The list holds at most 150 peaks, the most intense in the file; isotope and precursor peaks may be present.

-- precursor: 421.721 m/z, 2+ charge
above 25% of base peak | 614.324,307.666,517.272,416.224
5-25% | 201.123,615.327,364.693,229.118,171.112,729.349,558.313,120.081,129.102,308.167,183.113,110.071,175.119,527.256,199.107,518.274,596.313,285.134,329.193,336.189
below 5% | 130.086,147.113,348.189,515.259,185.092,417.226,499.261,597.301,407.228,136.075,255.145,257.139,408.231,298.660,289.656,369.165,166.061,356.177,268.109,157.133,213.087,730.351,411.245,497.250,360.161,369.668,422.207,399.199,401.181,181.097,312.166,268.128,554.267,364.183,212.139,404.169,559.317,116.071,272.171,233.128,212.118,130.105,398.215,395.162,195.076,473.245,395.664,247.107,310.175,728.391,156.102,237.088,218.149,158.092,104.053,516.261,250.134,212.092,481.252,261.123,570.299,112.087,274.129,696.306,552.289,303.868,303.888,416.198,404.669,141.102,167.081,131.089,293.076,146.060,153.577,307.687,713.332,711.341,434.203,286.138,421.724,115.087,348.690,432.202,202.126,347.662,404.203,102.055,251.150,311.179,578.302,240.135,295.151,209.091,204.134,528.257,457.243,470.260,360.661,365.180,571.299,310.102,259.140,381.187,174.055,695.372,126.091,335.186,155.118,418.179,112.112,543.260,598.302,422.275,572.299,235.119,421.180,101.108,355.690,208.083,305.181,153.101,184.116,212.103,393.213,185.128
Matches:
  IDPTSGPR (99%)
Molecular formula: C35H59N11O13; Matched intensity: 65%; Cleavages seen: 7 of 7; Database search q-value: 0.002; Source protein: LIM domain only protein 7 (LMO7, Q8WWI1); Protein positions: 475-482; Organism: Homo sapiens; Stretches of unproven order: none
Explained peaks:
ion	m/z
Imm-R-NH3	112.087
y1-NH3	158.092
int. PT-CO	171.112
y1	175.119
int. PT-H2O	181.097
int. DP-CO	185.092
int. PT	199.107
a2	201.123
a2 isotope	202.126
int. DP	213.087
b2	229.118
y5-H2O++	250.134
y2-NH3	255.145
y5++	259.140
int. PTS-H2O	268.128
y2	272.171
int. PTS	286.138
y6-H2O++	298.660
y6++	307.666
y6++ isotope	308.167
y3-NH3	312.166
y3	329.193
y7-H2O++	356.177
y7++	365.180
y4-H2O	398.215
y4-NH3	399.199
y4	416.224
y4 isotope	417.226
parent++	421.724
y5-H2O	499.261
y5	517.272
y5 isotope	518.274
y6-H2O	596.313
y6-NH3	597.301
y6-NH3 isotope	598.302
y6	614.324
y6 isotope	615.327
y7-H2O	711.341
y7	729.349
y7 isotope	730.351

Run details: Sample species: Homo sapiens. Recorded for this sample: material: right atrium biopsy; clinical group: mitral valve regurgitation; fraction: 3. The digestion used trypsin. Instrument: Q Exactive, HCD.